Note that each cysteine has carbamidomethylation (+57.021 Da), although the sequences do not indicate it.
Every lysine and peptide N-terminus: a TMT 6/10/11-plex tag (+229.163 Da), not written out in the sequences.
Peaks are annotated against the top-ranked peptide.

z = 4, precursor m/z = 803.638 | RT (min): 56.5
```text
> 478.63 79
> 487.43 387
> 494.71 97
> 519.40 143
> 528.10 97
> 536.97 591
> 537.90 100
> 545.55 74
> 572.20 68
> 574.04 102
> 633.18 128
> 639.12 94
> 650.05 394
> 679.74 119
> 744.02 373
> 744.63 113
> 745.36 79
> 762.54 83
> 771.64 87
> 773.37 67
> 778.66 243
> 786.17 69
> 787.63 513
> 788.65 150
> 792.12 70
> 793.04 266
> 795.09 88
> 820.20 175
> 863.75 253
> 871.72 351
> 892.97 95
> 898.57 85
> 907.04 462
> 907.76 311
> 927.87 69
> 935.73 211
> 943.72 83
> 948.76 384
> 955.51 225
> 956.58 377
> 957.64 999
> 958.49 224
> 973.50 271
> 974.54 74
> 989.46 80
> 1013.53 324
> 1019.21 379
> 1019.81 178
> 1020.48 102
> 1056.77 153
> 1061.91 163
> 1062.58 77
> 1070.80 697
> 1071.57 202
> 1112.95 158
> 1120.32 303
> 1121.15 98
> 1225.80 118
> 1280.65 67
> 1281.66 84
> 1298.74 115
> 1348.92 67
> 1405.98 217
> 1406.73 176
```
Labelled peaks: 973.50: y_8, 487.43: y_8^2, 536.97: y_9^2 +V, 1298.74: y_11 +PE, 650.05: y_11^2, 771.64: y_14^2 +AAT, 820.20: y_15^2 +P, 1112.95: y_21^2, 1225.80: y_23^2 +PE, 956.58: y_27^3, 519.40: b_3 +DSS, 494.71: b_7^2, 545.55: b_8^2 +T, 574.04: b_9^2 +G, 744.02: b_12^2 +PNE, 787.63: b_13^2 +S, 871.72: b_15^2 +PA, 907.04: b_16^2 +A, 957.64: b_17^2 +T, 1070.80: b_19^2 +PE, 1120.32: b_20^2 +V, 1405.98: b_25^2, 1013.53: b_27^3 +AR, 955.51: y_8-H2O, 1280.65: y_11-H2O, 1281.66: y_11-NH3, 745.36: b_5-NH3, 762.54: b_5 or y_14-H2O^2, 863.75: y_16^2 or y_24-H2O^3, 974.54: y_8 iso1
Peptide: DSSSRPETGPNESPAATPEVPTEEDARR
ID confidence: almost certain, 99%
Not ruled out: none found
PTMs: only the fixed ones | Chemical formula: C128[13C]4H212N39[15N]O53 | Calculated mass: 3210.5228 Da | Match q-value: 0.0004 | Protein match: Retinol-binding protein 3 (Rbp3, P49194) | Residues: 394-421 | Residues the ladder does not order: S4-R5, P6-E7, P10-E12, P18-E19, P21-D25, A26-R27

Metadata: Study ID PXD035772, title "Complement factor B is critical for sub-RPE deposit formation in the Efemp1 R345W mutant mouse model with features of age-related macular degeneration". The sample analysed here came from Mus musculus. Protease used: trypsin. The measurements used Orbitrap Fusion Lumos as the mass spectrometer and CID for fragmentation. The fragment scans are low resolution (about ±0.5 m/z).